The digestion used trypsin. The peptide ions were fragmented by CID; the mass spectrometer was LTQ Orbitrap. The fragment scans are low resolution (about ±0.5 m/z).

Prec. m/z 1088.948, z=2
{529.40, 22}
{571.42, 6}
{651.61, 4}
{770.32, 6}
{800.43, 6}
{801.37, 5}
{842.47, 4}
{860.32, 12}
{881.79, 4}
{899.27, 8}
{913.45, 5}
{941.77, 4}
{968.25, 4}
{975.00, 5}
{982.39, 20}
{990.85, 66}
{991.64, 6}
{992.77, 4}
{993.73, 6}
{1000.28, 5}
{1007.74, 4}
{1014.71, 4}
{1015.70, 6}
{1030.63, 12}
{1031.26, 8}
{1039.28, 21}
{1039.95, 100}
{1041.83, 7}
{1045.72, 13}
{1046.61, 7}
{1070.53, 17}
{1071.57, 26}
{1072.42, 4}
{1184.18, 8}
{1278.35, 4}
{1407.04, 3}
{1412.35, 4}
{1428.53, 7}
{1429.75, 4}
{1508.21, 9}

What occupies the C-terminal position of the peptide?
Lysine [K].

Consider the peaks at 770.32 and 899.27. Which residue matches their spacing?
The observed gap, 128.95, agrees with the residue mass of glutamate (E), 129.04.

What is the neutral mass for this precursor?
Taking the proton mass 1.00728 off the m/z and then multiplying by 2 gives 2175.881 Da.

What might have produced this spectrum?
DLS(ph)GS(ph)EEDVADEKAPVIDK
ID confidence: very high

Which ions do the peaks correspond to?
1039.95  precursor-H3PO4^2
982.39  y18-H3PO4^2
1508.21  b14-H3PO4
899.27  y8
1031.26  y18^2
1428.53  y13
770.32  y7
571.42  y5
842.47  y16-H3PO4^2
1278.35  b11

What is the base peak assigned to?
You are looking at precursor-H3PO4^2 at m/z 1039.95, which corresponds to the whole peptide after loss of phosphoric acid.

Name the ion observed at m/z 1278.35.
It is b11 at m/z 1278.35: the first 11 residues (DLSGSEEDVAD), charge 1+.

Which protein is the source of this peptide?
Synaptonemal complex protein 3 (Sycp3, P70281), residues 53 to 71.